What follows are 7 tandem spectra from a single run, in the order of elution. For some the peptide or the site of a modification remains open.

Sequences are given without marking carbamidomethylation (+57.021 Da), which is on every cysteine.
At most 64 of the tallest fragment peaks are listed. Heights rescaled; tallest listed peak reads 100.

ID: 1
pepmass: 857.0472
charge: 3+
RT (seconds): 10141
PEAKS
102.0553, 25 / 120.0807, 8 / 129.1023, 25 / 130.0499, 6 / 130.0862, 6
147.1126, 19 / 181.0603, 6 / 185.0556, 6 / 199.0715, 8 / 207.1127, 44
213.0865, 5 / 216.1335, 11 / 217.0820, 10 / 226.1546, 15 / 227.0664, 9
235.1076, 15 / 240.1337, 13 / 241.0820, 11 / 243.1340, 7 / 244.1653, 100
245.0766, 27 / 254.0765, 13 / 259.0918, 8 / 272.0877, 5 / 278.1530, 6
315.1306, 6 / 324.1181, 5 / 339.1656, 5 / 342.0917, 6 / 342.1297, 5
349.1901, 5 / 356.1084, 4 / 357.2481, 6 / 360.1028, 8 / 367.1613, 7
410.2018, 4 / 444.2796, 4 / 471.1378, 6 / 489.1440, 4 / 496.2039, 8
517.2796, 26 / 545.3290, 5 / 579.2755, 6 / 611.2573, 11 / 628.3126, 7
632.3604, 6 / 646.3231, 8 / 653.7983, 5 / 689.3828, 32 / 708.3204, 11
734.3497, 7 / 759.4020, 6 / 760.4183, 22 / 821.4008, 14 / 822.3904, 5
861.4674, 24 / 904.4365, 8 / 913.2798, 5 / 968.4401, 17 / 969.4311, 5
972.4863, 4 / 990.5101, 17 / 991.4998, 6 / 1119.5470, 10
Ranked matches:
  SFSKEELM[Oxidation]SS[Phospho]DLEETAGSTSIPK	uncertain, 55%
  SFSKEELM[Oxidation]S[Phospho]SDLEETAGSTSIPK	uncertain, 40%
Positional isomers that this scan does not fully resolve.
Fragment matches under the best match: 102.0553 -> imm. E | 120.0807 -> imm. F | 129.1023 -> y1-H2O | 130.0862 -> y1-NH3 | 147.1126 -> y1 | 207.1127 -> a2 | 216.1335 -> int(SK) | 226.1546 -> y2-H2O | 235.1076 -> b2 | 241.0820 -> int(EE-H2O) | 243.1340 -> int(EL) | 244.1653 -> y2 | 259.0918 -> int(EE) | 357.2481 -> y3 | 444.2796 -> y4 | 545.3290 -> y5 | 579.2755 -> b5 | 632.3604 -> y6 | 689.3828 -> y7 | 708.3204 -> b6 | 760.4183 -> y8 | 821.4008 -> b7 | 861.4674 -> y9 | 904.4365 -> b8-CH4SO | 968.4401 -> b8 | 990.5101 -> y10 | 1119.5470 -> y11

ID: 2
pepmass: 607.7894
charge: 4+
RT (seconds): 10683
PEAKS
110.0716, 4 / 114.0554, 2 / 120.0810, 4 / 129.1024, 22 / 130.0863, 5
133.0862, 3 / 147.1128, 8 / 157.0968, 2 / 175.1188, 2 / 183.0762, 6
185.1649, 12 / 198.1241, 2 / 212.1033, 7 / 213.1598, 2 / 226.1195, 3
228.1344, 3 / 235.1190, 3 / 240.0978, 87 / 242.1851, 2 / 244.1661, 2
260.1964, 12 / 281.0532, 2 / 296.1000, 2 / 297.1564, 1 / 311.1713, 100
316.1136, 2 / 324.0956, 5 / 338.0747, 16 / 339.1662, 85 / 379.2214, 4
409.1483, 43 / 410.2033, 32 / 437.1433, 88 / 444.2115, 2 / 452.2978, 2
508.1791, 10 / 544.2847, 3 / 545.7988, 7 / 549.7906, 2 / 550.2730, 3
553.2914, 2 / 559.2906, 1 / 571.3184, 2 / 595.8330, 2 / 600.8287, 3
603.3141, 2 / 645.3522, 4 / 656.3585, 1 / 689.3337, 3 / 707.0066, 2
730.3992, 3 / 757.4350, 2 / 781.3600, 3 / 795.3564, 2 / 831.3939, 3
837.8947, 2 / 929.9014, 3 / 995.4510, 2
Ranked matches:
  VIKDEALS[Phospho]DGDDLRDFPSDLK	probable, 90%
Elemental formula: C101H163N26O41P
Theoretical neutral mass: 2427.1207 Da
Mass error: +3.2 ppm
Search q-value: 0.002
Fragment matches: 120.0810 -> imm. F | 129.1024 -> y1-H2O | 130.0863 -> y1-NH3 | 147.1128 -> y1 | 185.1649 -> a2 | 213.1598 -> b2 | 242.1851 -> y2-H2O | 260.1964 -> y2 | 545.7988 -> y9(2+) | 603.3141 -> y10(2+) | 656.3585 -> b6 | 689.3337 -> y12(2+) | 781.3600 -> y14-H3PO4(2+) | 795.3564 -> b14-H2O(2+) | 837.8947 -> y15-H3PO4(2+) | 995.4510 -> y18-H3PO4(2+)

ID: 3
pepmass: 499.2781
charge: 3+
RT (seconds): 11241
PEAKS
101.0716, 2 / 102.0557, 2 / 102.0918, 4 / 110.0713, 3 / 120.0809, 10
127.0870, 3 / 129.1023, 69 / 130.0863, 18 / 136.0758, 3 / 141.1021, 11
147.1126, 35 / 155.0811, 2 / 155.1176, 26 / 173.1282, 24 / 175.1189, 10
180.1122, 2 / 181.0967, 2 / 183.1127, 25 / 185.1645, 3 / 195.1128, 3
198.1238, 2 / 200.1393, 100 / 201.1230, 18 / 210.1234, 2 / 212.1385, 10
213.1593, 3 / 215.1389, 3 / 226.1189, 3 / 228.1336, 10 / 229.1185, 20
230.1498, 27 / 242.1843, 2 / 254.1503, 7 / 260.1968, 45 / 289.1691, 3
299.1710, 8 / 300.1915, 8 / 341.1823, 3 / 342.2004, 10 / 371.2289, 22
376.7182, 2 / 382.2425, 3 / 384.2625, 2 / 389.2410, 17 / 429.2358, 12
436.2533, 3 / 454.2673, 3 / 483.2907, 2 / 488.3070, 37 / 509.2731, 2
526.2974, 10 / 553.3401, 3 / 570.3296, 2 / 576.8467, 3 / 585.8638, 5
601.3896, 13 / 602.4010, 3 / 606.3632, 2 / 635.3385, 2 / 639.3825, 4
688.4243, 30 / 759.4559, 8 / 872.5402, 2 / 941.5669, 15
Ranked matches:
  NITKS[Phospho]LASLVEIK	probable, 90%
  NIT[Phospho]KSLASLVEIK	outside chance, 10%
Positional isomers that this scan does not fully resolve.
Elemental formula: C63H115N16O23P
Theoretical neutral mass: 1494.8059 Da
Mass error: +4.4 ppm
Fragment matches under the best match: 102.0557 -> imm. E | 129.1023 -> y1-H2O | 130.0863 -> y1-NH3 | 147.1126 -> y1 | 173.1282 -> int(SL-CO) | 183.1127 -> int(SL-H2O) | 185.1645 -> int(LV-CO) | 200.1393 -> a2 | 201.1230 -> int(SL) | 210.1234 -> b2-H2O | 212.1385 -> int(TK-H2O) | 213.1593 -> int(LV) | 215.1389 -> int(IT) | 228.1336 -> b2 | 229.1185 -> int(VE) | 230.1498 -> int(TK) | 242.1843 -> y2-H2O | 260.1968 -> y2 | 300.1915 -> int(SLV) | 342.2004 -> int(LVE) | 371.2289 -> y3-H2O | 389.2410 -> y3 | 429.2358 -> int(SLVE) | 488.3070 -> y4 | 526.2974 -> b5-H3PO4 | 585.8638 -> y11-H3PO4(2+) | 601.3896 -> y5 | 639.3825 -> b6-H3PO4 | 688.4243 -> y6 | 759.4559 -> y7 | 872.5402 -> y8 | 941.5669 -> y9-H3PO4

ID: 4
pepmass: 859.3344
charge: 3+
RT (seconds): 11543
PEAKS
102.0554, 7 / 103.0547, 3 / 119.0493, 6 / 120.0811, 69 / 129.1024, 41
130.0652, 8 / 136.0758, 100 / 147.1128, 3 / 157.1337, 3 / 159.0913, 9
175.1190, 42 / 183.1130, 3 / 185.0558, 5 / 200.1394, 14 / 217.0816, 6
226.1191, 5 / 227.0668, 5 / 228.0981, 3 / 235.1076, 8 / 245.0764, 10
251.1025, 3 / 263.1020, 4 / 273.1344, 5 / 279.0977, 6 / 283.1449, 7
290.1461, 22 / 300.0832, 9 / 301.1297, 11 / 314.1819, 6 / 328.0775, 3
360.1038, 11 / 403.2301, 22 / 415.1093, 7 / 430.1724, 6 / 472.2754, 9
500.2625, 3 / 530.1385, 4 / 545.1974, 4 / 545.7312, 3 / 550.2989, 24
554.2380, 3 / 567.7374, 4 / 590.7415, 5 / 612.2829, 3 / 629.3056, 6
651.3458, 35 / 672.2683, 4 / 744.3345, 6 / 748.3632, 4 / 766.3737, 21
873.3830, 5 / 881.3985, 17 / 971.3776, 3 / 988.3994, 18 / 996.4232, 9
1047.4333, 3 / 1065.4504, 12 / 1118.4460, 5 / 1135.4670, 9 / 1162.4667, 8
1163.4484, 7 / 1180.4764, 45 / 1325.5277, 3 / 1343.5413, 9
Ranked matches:
  AKNWEDEDFYDS[Phospho]DDDTFLDR	secure, 99%
Elemental formula: C108H147N26O46P
Theoretical neutral mass: 2574.9700 Da
Mass error: +4.4 ppm
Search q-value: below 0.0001
Fragment matches: 102.0554 -> imm. E | 120.0811 -> imm. F | 136.0758 -> imm. Y | 159.0913 -> imm. W | 175.1190 -> y1 | 183.1130 -> b2-NH3 | 200.1394 -> b2 | 217.0816 -> int(DT) | 227.0668 -> int(ED-H2O) | 235.1076 -> int(DF-CO) | 245.0764 -> int(ED) | 251.1025 -> int(YD-CO) | 263.1020 -> int(DF) | 273.1344 -> int(NW-CO) | 279.0977 -> int(YD) | 290.1461 -> y2 | 301.1297 -> int(NW) | 314.1819 -> b3 | 360.1038 -> int(DED) | 403.2301 -> y3 | 430.1724 -> int(NWE) | 500.2625 -> b4 | 545.1974 -> int(NWED) | 550.2989 -> y4 | 590.7415 -> y10-H3PO4(2+) | 612.2829 -> b5-NH3 | 629.3056 -> b5 | 651.3458 -> y5 | 672.2683 -> y11-H3PO4(2+) | 744.3345 -> b6 | 748.3632 -> y6-H2O | 766.3737 -> y6 | 873.3830 -> b7 | 881.3985 -> y7 | 971.3776 -> b8-NH3 | 988.3994 -> b8 | 996.4232 -> y8 | 1065.4504 -> y9-H3PO4 | 1118.4460 -> b9-NH3 | 1135.4670 -> b9 | 1180.4764 -> y10-H3PO4 | 1343.5413 -> y11-H3PO4

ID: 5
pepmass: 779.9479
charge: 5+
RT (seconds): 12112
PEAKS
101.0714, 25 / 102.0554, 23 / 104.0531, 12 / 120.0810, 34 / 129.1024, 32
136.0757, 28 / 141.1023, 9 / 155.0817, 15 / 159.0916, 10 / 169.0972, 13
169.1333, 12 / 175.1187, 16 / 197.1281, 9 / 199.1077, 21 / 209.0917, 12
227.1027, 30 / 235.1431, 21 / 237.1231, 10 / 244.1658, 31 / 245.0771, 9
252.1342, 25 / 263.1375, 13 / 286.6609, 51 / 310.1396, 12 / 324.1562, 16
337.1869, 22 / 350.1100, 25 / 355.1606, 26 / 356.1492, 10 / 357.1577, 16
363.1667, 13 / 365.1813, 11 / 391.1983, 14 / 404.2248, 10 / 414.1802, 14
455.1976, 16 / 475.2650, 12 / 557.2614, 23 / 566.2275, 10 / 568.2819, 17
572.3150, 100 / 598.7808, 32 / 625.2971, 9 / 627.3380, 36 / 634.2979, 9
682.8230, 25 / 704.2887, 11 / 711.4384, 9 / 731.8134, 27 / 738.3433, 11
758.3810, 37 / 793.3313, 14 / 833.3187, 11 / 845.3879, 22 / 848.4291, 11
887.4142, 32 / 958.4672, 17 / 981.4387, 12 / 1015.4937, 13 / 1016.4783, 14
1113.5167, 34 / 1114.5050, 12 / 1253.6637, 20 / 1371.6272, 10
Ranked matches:
  YVEPPEMIGPM[Oxidation]LPEQFSDEVEPAT[Phospho]PEEGEPATQR	uncertain, 45%
  YVEPPEM[Oxidation]IGPMLPEQFSDEVEPAT[Phospho]PEEGEPATQR	uncertain, 45%
Positional isomers that this scan does not fully resolve.
Fragment matches under the best match: 101.0714 -> imm. Q | 102.0554 -> imm. E | 104.0531 -> imm. M | 120.0810 -> imm. F | 136.0757 -> imm. Y | 141.1023 -> int(PA-CO) | 155.0817 -> int(GP) | 169.0972 -> int(PA) | 175.1187 -> y1 | 199.1077 -> int(EP-CO) | 209.0917 -> int(EP-H2O) | 227.1027 -> int(EP) | 235.1431 -> a2 | 245.0771 -> int(DE) | 263.1375 -> b2 | 286.6609 -> y5(2+) | 324.1562 -> int(EPP) | 350.1100 -> int(PAT[Phospho]) | 355.1606 -> int(PEQ) | 363.1667 -> int(QFS) | 404.2248 -> y3 | 455.1976 -> int(PPEM) | 475.2650 -> y4 | 557.2614 -> y10(2+) | 568.2819 -> b5-H2O | 572.3150 -> y5 | 598.7808 -> y11-H3PO4(2+) | 625.2971 -> int(PPEMIG) | 634.2979 -> y12-H3PO4(2+) | 682.8230 -> y13-H3PO4(2+) | 704.2887 -> int(PEQFSD) | 731.8134 -> y13(2+) | 758.3810 -> y7 | 887.4142 -> y8 | 1016.4783 -> b9 | 1113.5167 -> b10

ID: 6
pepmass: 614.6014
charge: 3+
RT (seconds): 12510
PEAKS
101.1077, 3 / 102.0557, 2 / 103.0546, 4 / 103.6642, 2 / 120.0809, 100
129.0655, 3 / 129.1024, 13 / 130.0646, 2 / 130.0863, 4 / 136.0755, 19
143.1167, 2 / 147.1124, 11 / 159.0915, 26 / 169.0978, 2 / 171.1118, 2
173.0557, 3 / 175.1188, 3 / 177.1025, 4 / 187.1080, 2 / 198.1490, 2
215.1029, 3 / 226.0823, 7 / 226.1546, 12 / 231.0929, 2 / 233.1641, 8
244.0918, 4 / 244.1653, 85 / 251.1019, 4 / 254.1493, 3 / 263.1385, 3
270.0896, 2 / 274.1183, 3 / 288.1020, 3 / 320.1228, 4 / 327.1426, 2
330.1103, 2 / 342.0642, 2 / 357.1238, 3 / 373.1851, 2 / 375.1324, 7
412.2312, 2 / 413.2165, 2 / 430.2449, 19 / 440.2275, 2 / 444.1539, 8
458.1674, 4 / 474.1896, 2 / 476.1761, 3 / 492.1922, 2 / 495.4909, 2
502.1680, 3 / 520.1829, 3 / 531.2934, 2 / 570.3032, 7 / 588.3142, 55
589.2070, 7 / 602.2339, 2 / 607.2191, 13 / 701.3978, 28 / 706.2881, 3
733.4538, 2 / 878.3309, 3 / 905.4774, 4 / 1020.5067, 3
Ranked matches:
  SSS[Phospho]MSYVDGFIGTWPK	outside chance, 30%
  SS[Phospho]SMSYVDGFIGTWPK	outside chance, 30%
  S[Phospho]SSMSYVDGFIGTWPK	outside chance, 25%
  SSSMS[Phospho]YVDGFIGTWPK	outside chance, 10%
Positional isomers that this scan does not fully resolve.
Fragment matches under the best match: 101.1077 -> imm. K | 120.0809 -> imm. F | 129.1024 -> y1-H2O | 130.0863 -> y1-NH3 | 136.0755 -> imm. Y | 143.1167 -> int(IG-CO) | 147.1124 -> y1 | 159.0915 -> imm. W | 171.1118 -> int(IG) | 173.0557 -> int(DG) | 187.1080 -> int(VD-CO) | 215.1029 -> int(VD) | 226.1546 -> y2-H2O | 244.0918 -> b3-H3PO4 | 244.1653 -> y2 | 251.1019 -> int(SY) | 263.1385 -> int(YV) | 320.1228 -> int(DGF) | 375.1324 -> b4-H3PO4 | 412.2312 -> y3-H2O | 413.2165 -> y3-NH3 | 430.2449 -> y3 | 531.2934 -> y4 | 570.3032 -> y5-H2O | 588.3142 -> y5 | 701.3978 -> y6 | 905.4774 -> y8 | 1020.5067 -> y9

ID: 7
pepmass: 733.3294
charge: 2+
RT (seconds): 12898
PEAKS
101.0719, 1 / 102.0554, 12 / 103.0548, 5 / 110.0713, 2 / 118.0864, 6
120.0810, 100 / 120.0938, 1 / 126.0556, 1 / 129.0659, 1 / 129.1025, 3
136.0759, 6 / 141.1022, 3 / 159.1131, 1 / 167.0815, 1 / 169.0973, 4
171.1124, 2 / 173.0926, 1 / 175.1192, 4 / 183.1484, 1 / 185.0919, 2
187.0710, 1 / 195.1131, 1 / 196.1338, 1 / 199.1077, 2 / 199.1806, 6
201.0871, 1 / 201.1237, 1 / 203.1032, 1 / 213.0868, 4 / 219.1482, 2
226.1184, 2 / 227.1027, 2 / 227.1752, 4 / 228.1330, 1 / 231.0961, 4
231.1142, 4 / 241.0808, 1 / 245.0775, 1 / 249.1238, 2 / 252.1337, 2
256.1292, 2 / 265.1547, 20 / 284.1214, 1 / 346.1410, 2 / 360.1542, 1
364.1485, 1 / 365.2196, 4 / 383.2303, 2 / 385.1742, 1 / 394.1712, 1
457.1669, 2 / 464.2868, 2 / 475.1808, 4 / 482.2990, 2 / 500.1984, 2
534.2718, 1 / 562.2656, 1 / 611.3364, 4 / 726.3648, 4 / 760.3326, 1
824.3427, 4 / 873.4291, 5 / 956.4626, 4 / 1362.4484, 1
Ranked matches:
  LIS[Phospho]SVEDFTEFV	favoured, 80%
  LISS[Phospho]VEDFTEFV	outside chance, 15%
Positional isomers that this scan does not fully resolve.
Fragment matches under the best match: 102.0554 -> imm. E | 118.0864 -> y1 | 120.0810 -> imm. F | 199.1806 -> a2 | 203.1032 -> int(TE-CO) | 213.0868 -> int(TE-H2O) | 227.1752 -> b2 | 231.0961 -> int(TE) | 231.1142 -> int(FT-H2O) | 245.0775 -> int(ED) | 249.1238 -> int(FT) | 265.1547 -> y2 | 346.1410 -> int(DFT-H2O) | 364.1485 -> int(DFT) | 383.2303 -> b4-H3PO4 | 394.1712 -> b3 | 482.2990 -> b5-H3PO4 | 562.2656 -> b5-H2O | 611.3364 -> b6-H3PO4 | 726.3648 -> b7-H3PO4 | 824.3427 -> b7 | 873.4291 -> b8-H3PO4

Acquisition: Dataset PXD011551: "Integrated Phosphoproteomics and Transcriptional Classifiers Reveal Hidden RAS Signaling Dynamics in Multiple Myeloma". Derived from Homo sapiens. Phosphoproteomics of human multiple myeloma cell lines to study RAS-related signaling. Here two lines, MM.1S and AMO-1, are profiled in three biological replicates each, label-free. Conditions of this sample: health: multiple myeloma; strain: AMO-1; extract: phosphopeptide enrichment (Fe3+-IMAC). The protease here was trypsin. Acquired on Q Exactive Plus with HCD.